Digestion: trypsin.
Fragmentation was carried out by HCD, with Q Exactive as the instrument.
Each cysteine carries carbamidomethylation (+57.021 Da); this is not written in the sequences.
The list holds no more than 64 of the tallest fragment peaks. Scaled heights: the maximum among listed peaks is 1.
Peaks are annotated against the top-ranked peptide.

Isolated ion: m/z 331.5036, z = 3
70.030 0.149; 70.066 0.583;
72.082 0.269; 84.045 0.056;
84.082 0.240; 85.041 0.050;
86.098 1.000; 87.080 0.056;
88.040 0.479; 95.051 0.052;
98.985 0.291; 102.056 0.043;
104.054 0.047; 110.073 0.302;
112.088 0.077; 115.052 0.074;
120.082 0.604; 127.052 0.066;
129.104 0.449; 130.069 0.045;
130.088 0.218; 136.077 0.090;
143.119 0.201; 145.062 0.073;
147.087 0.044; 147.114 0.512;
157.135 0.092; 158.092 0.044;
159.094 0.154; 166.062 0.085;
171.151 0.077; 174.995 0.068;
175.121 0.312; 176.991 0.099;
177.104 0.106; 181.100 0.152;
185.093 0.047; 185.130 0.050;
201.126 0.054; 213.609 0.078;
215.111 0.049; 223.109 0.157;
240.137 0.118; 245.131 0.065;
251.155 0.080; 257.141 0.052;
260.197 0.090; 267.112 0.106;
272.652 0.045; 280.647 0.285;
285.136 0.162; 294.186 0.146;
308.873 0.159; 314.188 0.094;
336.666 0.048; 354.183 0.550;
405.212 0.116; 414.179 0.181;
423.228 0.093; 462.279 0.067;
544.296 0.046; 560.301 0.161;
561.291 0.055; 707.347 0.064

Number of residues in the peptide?
8 amino acid residues.

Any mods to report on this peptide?
No, none to report.

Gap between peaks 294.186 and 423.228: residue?
The step is 129.042; glutamate (E) has residue mass 129.043 and matches it.

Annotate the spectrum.
147.114 is y1 +K, 294.186 is y2 +F, 423.228 is y3 +E, 280.647 is y4^2+ +H, 354.183 is y5^2+ +F, 129.104 is y1-H2O, 130.088 is y1-NH3, 405.212 is y3-H2O, 88.040 is a1, 145.062 is a2, 257.141 is int FH-CO, 267.112 is int HE, 285.136 is int FH, 414.179 is int FHE, 84.045 is Imm-E-H2O, 84.082 is Imm-K-NH3, 86.098 is Imm-L/I, 102.056 is Imm-E, 110.073 is Imm-H, 120.082 is Imm-F

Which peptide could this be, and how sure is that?
DGLFHEFK (prob. 99%)

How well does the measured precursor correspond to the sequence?
The error is +12.7 ppm relative to the theoretical m/z of 331.4994.

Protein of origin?
RNA-binding protein 15 (RBM15, Q96T37), residues 188 to 195 (other genes whose proteins hold it: 1).

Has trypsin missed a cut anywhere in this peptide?
No.

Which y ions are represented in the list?
y1, y2, y3, y4 and y5.